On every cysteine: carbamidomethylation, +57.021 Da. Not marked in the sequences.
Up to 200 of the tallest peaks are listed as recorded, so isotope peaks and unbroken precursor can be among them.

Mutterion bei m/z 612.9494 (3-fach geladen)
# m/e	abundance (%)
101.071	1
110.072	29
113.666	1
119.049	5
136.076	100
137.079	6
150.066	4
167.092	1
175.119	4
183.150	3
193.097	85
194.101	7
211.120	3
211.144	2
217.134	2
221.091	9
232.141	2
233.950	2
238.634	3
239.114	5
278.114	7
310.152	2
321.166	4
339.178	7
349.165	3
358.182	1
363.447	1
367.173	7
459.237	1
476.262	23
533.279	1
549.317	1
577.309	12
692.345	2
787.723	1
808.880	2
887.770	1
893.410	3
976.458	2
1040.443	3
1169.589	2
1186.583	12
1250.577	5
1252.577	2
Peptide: GYGATHPLM(+15.99)SNDTPFGR
Assignment confidence: 99%
Mods: oxidation on M9
Monoisotopic mass: 1835.8261 Da
Mass error: +0.2 ppm
Matched intensity: 89%
Backbone bonds with an ion: 10 of 16
Ions assigned: 110.07 = imm(H), 136.08 = imm(Y), 137.08 = imm(Y) iso1, 175.12 = y1, 183.15 = internal PL-CO, 193.10 = a2, 194.10 = a2 iso1, 211.12 = internal TH-CO, 211.14 = internal PL, 221.09 = b2, 232.14 = y2, 238.63 = y4++, 239.11 = internal TH, 278.11 = b3, 310.15 = internal ATH, 358.18 = internal PLM(+15.99), 367.17 = internal GATH, 459.24 = y4-NH3, 476.26 = y4, 577.31 = y5, 692.35 = y6, 808.88 = y15++, 893.41 = y8, 1040.44 = y9, 1186.58 = y11-CH4SO, 1250.58 = y11

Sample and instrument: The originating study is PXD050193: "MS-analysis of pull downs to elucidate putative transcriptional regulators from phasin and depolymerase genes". The sample material stems from Cupriavidus necator H16. Digestion was done with trypsin. Tandem mass spectra were obtained on Q Exactive HF. Processing: isotope clusters collapsed and converted to charge 1; other peaks left as measured.